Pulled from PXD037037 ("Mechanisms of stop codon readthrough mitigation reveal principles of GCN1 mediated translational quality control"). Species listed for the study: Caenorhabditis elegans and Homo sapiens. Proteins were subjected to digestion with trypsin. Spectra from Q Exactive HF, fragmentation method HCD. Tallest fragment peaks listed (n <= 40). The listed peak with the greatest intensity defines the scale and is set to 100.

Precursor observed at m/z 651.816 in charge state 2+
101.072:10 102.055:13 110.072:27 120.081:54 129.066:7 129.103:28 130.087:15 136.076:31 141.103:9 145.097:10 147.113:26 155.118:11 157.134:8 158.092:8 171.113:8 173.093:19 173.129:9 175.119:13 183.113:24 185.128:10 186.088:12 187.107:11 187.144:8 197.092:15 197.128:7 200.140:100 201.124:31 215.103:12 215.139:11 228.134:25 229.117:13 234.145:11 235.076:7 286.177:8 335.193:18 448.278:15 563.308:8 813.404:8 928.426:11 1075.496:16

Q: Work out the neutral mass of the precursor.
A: Applying (m/z − 1.00728) × 2 yields 1301.617 Da.

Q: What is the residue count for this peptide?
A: A total of 11 residues.

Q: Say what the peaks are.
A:
Imm-F 120.08
y1-H2O 129.10
y1-NH3 130.09
Imm-Y 136.08
y1 147.11
internal LT-CO 187.14
internal LT-H2O 197.13
a2 200.14
internal N[+0.9840]L-CO 201.12
internal LT 215.14
b2 228.13
internal N[+0.9840]L 229.12
y2 234.15
y3 335.19
y4 448.28
y5 563.31
y7 813.40
y8 928.43
y9 1075.50

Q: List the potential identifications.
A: NLFDYSN[+0.9840]LTSK
Probability: 99%

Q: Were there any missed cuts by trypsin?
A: None were missed.

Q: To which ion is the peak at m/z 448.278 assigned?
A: The annotation at m/z 448.278 is y4, which stands for the last 4 residues (LTSK), charge 1+.

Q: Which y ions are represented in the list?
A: y1, y2, y3, y4, y5, y7, y8 and y9.

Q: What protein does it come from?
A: Fatty acid-binding protein homolog 1 (lbp-1, Q20223, Caenorhabditis elegans), residues 69 to 79 (other genes whose proteins hold it: 1).